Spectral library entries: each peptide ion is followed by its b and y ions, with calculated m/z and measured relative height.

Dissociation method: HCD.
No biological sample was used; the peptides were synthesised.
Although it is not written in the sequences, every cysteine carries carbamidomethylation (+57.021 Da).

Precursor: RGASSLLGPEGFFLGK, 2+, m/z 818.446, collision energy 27
147.113|27 "y1"
204.134|100 "y2"
317.218|64 "y3"
372.199|3 "b4"
420.240|2 "b9++"
459.231|4 "b5"
464.287|37 "y4"
484.762|7 "b10++"
513.272|37 "b11++"
572.315|17 "b6"
586.807|44 "b12++"
611.355|8 "y5"
660.341|22 "b13++"
668.377|28 "y6"
685.399|59 "b7"
716.883|6 "b14++"
742.421|34 "b8"
745.394|6 "b15++"
797.419|5 "y7"
894.472|17 "y8"
951.493|34 "y9"
968.516|33 "b10"
1025.537|29 "b11"
1064.578|7 "y10"
1172.606|53 "b12"
1177.662|3 "y11"
1319.674|55 "b13"
1432.758|57 "b14"
1489.780|17 "b15"

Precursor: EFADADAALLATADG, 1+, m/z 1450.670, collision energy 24
534.219|3 "b5"
649.246|4 "b6"
660.356|11 "y7"
720.284|14 "b7"
731.393|6 "y8"
791.321|48 "b8"
802.430|5 "y9"
904.405|100 "b9"
1017.489|88 "b10"
1088.526|74 "b11"
1189.573|33 "b12"
1260.611|9 "b13"
1375.638|17 "b14"

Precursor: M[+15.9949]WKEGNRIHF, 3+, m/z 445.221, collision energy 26
166.086|65 "y1"
303.145|13 "y2"
334.122|6 "b2"
372.201|18 "y6++"
416.229|2 "y3"
436.722|27 "y7++"
459.716|12 "b7++"
462.217|2 "b3"
500.770|80 "y8++"
516.258|24 "b8++"
584.788|100 "b9++"
591.260|5 "b4"
593.809|51 "y9++"
743.395|5 "y6"
872.437|8 "y7"

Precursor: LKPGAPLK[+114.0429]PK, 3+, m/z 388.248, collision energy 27
147.113|11 "y1"
234.152|4 "b5++"
242.186|16 "b2"
243.655|1 "y3++"
244.166|100 "y2"
282.679|32 "b6++"
339.239|1 "b3"
348.724|58 "y5++"
396.261|2 "b4"
460.290|2 "b8++"
461.279|44 "y8++"
467.298|17 "b5"
486.303|67 "y3"
525.327|9 "y9++"
564.350|6 "b6"
599.388|32 "y4"
677.434|4 "b7"
696.440|51 "y5"
767.477|9 "y6"
824.499|24 "y7"
921.552|1 "y8"

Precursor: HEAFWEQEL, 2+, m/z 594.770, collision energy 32
132.102|53 "y1"
261.145|8 "y2"
267.109|45 "b2"
336.150|22 "b5++"
338.146|34 "b3"
485.214|82 "b4"
671.294|78 "b5"
800.336|100 "b6"
928.395|49 "b7"
1057.437|22 "b8"

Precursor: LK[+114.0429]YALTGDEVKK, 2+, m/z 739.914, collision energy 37
147.113|23 "y1"
275.208|26 "y2"
356.229|16 "b2"
374.276|18 "y3"
503.319|13 "y4"
519.293|16 "b3"
590.330|9 "b4"
618.346|11 "y5"
675.367|18 "y6"
683.372|11 "y11++"
703.414|16 "b5"
776.415|42 "y7"
889.499|34 "y8"
960.536|59 "y9"
1123.599|100 "y10"